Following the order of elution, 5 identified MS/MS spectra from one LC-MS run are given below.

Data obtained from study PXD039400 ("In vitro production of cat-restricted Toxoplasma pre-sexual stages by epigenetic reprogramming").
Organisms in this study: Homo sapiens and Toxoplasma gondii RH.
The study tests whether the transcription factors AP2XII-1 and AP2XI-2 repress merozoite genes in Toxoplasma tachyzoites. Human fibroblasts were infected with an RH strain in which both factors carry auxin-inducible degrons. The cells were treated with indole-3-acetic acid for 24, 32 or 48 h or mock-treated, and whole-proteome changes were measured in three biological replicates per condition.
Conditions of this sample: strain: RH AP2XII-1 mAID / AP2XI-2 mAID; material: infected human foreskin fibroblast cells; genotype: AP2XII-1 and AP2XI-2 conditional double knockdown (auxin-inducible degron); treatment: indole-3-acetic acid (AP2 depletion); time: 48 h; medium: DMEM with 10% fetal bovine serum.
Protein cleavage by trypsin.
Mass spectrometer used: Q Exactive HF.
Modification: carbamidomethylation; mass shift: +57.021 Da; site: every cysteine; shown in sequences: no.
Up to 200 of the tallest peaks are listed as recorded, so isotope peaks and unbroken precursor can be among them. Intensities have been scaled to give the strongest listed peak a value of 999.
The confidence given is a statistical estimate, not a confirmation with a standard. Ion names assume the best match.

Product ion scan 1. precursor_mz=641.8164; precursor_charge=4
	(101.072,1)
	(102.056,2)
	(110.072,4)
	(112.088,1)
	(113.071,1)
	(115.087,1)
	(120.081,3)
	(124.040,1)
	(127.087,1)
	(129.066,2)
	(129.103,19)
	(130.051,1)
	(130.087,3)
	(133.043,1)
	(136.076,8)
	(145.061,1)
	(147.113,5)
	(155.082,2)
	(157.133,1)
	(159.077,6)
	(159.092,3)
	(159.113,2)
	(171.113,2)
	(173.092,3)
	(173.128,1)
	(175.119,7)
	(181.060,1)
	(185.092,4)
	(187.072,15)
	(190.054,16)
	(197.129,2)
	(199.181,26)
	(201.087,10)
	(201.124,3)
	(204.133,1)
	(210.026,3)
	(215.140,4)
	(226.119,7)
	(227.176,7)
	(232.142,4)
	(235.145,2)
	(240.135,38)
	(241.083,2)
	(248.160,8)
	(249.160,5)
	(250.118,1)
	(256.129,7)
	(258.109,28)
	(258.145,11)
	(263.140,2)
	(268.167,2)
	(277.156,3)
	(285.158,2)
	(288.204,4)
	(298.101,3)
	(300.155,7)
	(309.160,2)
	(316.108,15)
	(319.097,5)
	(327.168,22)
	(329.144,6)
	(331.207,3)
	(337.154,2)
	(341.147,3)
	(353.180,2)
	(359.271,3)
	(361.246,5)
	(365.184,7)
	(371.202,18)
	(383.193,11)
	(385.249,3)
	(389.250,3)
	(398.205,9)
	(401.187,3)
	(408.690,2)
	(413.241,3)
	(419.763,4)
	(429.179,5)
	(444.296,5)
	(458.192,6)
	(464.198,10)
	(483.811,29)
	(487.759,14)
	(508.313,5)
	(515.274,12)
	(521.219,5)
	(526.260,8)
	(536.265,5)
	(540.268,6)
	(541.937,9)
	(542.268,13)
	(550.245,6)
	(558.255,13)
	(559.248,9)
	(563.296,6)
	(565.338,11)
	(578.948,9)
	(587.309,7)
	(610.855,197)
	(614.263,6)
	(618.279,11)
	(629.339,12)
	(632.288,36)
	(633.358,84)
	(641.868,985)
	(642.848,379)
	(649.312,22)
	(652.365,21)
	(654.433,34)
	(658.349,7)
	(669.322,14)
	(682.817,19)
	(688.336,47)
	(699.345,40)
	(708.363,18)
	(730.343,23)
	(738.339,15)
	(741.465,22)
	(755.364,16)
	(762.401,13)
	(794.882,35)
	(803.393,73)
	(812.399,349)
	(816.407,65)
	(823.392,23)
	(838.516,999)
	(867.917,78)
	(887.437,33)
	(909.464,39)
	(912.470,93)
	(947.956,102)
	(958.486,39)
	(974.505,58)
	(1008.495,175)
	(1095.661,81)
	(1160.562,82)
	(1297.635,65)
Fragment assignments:
y1 +K 147.113
y2 +T 248.160
y3 +L 361.246
y4 +F 508.313
y5 +G 565.338
y6 +S 652.365
y9 +GHQ 974.505
y9^2 487.759
y11 +AD 1160.562
y12 +H 1297.635
y12^2 649.312
y15^3 +PQT 541.937
y18^2 +AAE 947.956
b2 +LL 227.176
b4 +GE 413.241
b9 812.399
y1-18 129.103
y1-17 130.087
y7-18 762.401
y10-18^2 536.265
y14-17^2 755.364
y15-18^2 803.393
y16-18^2 867.917
a2 199.181
internal GEA 258.109
internal LGE 300.155
internal PQT 327.168
internal AGEA 329.144
imm. Q 101.072
imm. E 102.056
imm. H 110.072
imm. F 120.081
y15^3 iso1 542.268
Best match: LLGEAGEAAEPQTHADGHQSGFLTK
Match probability: 90%
Chemical formula: C110H170N32O39
Observed mass: 2563.236 Da

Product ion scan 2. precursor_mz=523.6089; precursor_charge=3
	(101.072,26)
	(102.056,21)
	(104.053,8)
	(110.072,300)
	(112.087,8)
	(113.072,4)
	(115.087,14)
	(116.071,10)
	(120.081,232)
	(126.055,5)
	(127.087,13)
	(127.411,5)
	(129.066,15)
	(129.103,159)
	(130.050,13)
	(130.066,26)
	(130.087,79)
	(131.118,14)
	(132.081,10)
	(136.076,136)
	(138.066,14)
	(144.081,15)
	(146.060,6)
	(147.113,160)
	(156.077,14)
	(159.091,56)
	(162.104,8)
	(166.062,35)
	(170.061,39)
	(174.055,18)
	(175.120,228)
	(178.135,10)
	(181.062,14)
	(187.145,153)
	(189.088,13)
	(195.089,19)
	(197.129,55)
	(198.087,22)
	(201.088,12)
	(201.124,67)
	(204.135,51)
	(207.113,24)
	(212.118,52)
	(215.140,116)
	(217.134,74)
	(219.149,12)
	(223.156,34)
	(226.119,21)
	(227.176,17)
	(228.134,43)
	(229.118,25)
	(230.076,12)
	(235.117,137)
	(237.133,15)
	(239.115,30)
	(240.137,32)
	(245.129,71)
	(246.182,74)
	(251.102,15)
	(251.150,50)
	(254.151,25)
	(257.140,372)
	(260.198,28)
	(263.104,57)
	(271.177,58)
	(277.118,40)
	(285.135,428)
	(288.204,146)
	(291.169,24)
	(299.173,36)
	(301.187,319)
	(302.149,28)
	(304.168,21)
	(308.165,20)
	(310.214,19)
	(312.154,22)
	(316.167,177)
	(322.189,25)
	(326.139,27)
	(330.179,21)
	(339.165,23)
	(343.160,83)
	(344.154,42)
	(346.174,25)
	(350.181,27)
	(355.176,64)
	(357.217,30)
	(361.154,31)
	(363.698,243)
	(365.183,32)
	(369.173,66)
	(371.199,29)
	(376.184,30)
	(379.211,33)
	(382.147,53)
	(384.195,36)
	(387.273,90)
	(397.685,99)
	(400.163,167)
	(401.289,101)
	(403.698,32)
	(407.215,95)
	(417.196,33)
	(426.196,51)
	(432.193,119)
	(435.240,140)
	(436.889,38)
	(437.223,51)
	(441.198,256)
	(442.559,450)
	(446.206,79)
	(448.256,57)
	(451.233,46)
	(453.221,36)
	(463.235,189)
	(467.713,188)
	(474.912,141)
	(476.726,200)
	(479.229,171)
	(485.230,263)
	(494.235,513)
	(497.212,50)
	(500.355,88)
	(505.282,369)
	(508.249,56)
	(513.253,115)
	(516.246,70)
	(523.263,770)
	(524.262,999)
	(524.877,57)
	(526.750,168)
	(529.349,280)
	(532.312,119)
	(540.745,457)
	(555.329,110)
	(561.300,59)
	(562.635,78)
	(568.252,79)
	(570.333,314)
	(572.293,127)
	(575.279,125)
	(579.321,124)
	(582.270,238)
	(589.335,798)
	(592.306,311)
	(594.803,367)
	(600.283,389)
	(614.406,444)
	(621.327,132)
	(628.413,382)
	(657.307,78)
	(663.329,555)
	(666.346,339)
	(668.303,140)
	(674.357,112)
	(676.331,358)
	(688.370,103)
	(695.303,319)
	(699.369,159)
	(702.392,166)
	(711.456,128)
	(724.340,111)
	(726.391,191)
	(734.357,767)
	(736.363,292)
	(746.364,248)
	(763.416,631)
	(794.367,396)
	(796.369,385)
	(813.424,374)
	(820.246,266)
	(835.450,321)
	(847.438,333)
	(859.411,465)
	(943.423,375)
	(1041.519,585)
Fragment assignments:
y1 +R 175.120
y2 +L 288.204
y3 +L 401.289
y4 +Q 529.349
y5 +V 628.413
b2 +AE 201.088
b4 +HL 451.233
b4^2 226.119
b6 +DE 695.303
b7 +V 794.367
b7^2 397.685
y2-17 271.177
y6-64 711.456
imm. Q 101.072
imm. E 102.056
imm. M 104.053
imm. H 110.072
imm. R-17 112.087
Best match: AEHLDEVM[Oxidation]VQLLR
Match probability: 90%
Chemical formula: C67H113N19O22S
Observed mass: 1567.805 Da

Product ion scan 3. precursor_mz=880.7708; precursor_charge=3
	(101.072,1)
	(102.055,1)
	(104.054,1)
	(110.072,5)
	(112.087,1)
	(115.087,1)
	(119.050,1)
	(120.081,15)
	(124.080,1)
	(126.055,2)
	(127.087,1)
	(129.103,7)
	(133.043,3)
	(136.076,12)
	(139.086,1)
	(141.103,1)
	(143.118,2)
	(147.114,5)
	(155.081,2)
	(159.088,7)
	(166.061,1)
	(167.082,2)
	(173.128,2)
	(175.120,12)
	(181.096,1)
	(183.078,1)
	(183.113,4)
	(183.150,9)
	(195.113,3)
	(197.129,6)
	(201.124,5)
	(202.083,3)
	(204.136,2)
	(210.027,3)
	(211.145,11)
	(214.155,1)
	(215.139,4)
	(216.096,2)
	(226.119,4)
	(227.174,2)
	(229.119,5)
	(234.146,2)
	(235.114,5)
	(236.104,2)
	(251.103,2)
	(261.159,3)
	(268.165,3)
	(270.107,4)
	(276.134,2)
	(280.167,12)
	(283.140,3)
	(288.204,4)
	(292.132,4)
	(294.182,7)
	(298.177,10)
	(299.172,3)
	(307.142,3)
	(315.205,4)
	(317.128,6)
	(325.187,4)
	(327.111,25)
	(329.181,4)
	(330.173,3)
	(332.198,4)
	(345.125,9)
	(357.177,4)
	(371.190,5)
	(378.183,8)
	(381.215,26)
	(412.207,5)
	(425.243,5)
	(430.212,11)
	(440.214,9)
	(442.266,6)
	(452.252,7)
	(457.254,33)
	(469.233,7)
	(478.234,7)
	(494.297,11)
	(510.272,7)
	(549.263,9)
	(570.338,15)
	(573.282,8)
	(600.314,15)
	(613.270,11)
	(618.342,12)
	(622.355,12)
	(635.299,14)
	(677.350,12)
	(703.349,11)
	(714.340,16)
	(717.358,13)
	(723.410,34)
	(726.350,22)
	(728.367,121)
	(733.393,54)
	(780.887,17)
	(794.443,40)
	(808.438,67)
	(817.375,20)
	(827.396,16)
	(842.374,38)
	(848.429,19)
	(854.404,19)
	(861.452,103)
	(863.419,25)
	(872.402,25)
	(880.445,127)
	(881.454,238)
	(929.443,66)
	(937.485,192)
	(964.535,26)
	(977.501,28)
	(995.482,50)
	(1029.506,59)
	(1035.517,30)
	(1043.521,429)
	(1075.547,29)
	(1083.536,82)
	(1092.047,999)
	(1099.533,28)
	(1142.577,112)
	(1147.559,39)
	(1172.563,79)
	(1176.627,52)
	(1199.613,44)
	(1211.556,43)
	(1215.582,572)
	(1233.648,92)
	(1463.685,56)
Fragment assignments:
y1 +R 175.120
y4 +PAN 457.254
y5 +L 570.338
y6 +Y 733.393
y7 +Q 861.452
y13^2 808.438
y15^2 +EE 937.485
y17^2 +PD 1043.521
y18^2 +P 1092.047
y20^2 +SC 1215.582
b2 +LP 211.145
b3 +S 298.177
b3-18 280.167
b18-18^2 1083.536
a2 183.150
internal PP 195.113
internal DI-28 201.124
internal DI 229.119
internal PAN 283.140
internal QY 292.132
internal PSC-18 327.111
internal PSC 345.125
imm. Q 101.072
imm. E 102.055
imm. R-17 112.087
imm. C(cam) 133.043
imm. Y 136.076
Best match: LPSCPPDEEARDIWLQYLPANR
Match probability: 90%
Chemical formula: C117H178N32O36S
Observed mass: 2639.291 Da
Likely also present: ALLDDGPDGLATQIFSK (2+, m/z 880.96): y1 147.114, y2 234.146, y3 381.215, y4 494.297, y5 622.355, y6 723.410, y7 794.443, y11 1176.627, y12 1233.648

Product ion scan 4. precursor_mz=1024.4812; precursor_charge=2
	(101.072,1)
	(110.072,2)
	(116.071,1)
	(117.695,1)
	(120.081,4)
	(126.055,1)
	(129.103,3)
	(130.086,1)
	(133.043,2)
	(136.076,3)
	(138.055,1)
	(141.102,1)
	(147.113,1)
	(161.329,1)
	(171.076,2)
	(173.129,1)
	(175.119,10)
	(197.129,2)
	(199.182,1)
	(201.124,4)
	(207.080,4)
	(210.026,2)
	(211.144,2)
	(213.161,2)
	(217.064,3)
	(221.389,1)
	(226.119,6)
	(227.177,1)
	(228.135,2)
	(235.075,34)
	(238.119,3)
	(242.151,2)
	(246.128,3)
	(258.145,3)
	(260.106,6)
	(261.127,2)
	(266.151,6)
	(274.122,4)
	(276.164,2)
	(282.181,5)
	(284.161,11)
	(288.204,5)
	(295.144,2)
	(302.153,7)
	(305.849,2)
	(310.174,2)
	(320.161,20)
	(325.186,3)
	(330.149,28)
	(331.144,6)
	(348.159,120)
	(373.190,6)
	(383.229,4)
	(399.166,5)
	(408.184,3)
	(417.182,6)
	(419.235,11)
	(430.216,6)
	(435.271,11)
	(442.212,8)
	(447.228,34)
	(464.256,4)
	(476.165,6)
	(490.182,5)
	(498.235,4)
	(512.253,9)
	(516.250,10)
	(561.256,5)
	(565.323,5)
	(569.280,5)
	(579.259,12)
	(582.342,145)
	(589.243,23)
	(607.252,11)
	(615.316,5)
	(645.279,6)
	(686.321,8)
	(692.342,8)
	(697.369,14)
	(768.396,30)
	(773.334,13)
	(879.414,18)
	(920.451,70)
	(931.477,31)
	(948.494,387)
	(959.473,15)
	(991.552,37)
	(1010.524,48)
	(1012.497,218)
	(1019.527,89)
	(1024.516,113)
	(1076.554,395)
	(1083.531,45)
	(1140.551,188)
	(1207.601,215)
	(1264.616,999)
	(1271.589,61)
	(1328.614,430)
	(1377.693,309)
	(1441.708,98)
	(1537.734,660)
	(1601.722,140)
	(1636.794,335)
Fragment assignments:
y1 +R 175.119
y2 +I 288.204
y3 +F 435.271
y4 +F 582.342
y5 +D 697.369
y6 +A 768.396
y8 +PM[Oxidation] 1012.497
y9 +A 1083.531
y10 +G 1140.551
y11 +M 1271.589
y12 +G 1328.614
y13 +I 1441.708
y14 +C 1601.722
b2 +M[Oxidation]S 235.075
b3 +I 348.159
b4 +V 447.228
b5 +C 607.252
y4-17 565.323
y8-64 948.494
y9-64 1019.527
y10-64 1076.554
y11-64 1207.601
y12-64 1264.616
y13-64 1377.693
y14-64 1537.734
y15-64 1636.794
b2-64 171.076
b2-18 217.064
b3-64 284.161
b3-18 330.149
b4-64 383.229
b5-18 589.243
a2 207.080
a3 320.161
a4 419.235
internal GAP 226.119
internal MGA 260.106
internal IGM 302.153
internal CIG 331.144
internal IVC 373.190
internal VCIG 430.216
imm. F 120.081
imm. C(cam) 133.043
Best match: M[Oxidation]SIVCIGMGAPM[Oxidation]ADFFIR
Match probability: 99%
Chemical formula: C89H142N22O25S4
Observed mass: 2046.948 Da

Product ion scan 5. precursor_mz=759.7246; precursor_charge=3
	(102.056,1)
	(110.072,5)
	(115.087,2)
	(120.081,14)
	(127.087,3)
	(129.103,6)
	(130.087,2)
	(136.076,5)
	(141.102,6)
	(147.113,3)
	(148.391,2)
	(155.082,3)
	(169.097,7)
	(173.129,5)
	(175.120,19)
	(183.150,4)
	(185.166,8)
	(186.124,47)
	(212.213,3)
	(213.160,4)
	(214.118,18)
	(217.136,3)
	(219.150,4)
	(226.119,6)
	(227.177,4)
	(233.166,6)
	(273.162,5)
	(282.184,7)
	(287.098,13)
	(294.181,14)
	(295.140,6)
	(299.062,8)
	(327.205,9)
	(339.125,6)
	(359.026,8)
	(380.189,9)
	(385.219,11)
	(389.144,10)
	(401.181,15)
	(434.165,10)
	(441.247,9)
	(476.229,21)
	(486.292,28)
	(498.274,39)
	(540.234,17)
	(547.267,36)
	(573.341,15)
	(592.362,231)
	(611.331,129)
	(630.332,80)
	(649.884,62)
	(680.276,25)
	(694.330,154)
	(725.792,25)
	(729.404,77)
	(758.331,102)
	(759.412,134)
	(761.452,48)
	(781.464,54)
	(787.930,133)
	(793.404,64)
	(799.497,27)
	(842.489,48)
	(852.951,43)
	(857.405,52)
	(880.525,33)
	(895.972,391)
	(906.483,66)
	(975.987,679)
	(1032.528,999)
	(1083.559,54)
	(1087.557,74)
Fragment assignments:
y1 +R 175.120
y5 573.341
y7 +II 799.497
y10^2 +LRD 592.362
y11^2 +D 649.884
y13^2 +FE 787.930
y15^2 +SE 895.972
y16^2 +C 975.987
y17^2 +L 1032.528
b2 +NV 214.118
b3 +L 327.205
a2 186.124
internal VL-28 185.166
internal VL 213.160
internal II 227.177
internal DLR 385.219
imm. E 102.056
imm. F 120.081
Best match: NVLCSEFEDLRDIIALVDR
Match probability: 99%
Chemical formula: C98H161N27O33S
Observed mass: 2276.152 Da